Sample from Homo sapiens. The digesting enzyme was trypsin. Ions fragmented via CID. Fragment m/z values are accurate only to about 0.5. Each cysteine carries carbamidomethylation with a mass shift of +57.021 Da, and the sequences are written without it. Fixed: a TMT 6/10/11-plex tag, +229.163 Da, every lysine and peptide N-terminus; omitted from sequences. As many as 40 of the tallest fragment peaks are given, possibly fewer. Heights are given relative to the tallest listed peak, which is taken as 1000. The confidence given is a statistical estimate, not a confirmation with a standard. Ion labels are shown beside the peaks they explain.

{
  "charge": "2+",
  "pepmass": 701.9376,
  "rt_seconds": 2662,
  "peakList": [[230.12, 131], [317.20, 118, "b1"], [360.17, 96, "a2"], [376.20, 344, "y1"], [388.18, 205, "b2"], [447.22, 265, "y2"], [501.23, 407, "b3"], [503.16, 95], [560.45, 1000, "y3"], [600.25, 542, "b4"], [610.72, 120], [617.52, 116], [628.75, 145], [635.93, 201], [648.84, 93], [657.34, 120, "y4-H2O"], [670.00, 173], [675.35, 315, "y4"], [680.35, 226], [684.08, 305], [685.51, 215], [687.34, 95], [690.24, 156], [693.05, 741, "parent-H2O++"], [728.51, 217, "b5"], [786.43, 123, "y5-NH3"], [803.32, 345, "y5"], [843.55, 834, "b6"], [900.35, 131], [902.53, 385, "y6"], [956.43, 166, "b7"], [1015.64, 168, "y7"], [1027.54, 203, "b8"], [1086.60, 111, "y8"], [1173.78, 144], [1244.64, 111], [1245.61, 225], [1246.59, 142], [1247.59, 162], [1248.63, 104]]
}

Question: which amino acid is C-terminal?
It is lysine (K).

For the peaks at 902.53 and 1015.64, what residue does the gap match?
A gap of 113.11 fits leucine or isoleucine (L/I), residue mass 113.08.

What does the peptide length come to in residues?
A total of 9 residues.

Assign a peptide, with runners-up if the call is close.
SALVQDLAK [confident, 99%]